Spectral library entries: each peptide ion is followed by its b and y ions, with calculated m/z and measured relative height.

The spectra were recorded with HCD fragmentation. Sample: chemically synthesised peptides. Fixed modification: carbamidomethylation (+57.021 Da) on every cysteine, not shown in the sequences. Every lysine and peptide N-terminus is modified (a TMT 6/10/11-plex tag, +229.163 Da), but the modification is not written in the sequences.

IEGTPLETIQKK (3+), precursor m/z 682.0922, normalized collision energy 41
343.2543 58 b1
367.2704 4 y2²⁺
376.2757 58 y1
431.2997 14 y3²⁺
472.2969 53 b2
487.8418 17 y4²⁺
529.3184 31 b3
538.3656 26 y5²⁺
602.8869 18 y6²⁺
630.3660 100 b4
659.4290 3 y7²⁺
707.9553 73 y8²⁺
733.5336 29 y2
758.4792 9 y9²⁺
786.9899 20 y10²⁺
835.0005 12 b11²⁺
840.5028 21 b6
851.5112 20 y11²⁺
861.5922 40 y3
969.5454 28 b7
974.6763 20 y4
1070.5931 17 b8
1075.7240 22 y5
1183.6771 10 b9
1204.7666 16 y6
1311.7357 5 b10
1317.8506 8 y7
1414.9033 25 y8

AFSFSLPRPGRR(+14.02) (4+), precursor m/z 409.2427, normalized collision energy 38
189.1346 55 y1
250.1586 4 y4²⁺
251.4928 6 y6³⁺
301.2073 100 b1
318.1982 2 y8³⁺
328.2092 4 y5²⁺
367.2209 2 y9³⁺
376.7355 38 y6²⁺
433.2776 5 y7²⁺
448.2757 82 b2
476.7936 38 y8²⁺
499.3099 10 y4
535.3077 73 b3
550.3278 10 y9²⁺
593.8438 8 y10²⁺
682.3762 14 b4
769.4082 7 b5

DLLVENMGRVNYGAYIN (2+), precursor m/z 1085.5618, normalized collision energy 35
133.0608 7 y1
246.1448 7 y2
345.1971 100 b1
409.2082 2 y3
458.2812 62 b2
571.3653 69 b3
629.3448 14 b9²⁺
670.4337 33 b4
678.8790 3 b10²⁺
735.9005 10 b11²⁺
799.4763 25 b5
817.4321 8 b12²⁺
845.9429 25 b13²⁺
881.4614 66 b14²⁺
913.5192 18 b6
962.9930 54 b15²⁺
1019.5351 25 b16²⁺
1044.5597 9 b7
1101.5812 5 b8
1126.5640 5 y10
1257.6045 7 y11
1371.6473 6 y12
1470.7936 3 b11
1500.6899 8 y13
1599.7584 6 y14
1712.8424 5 y15
1825.9265 4 y16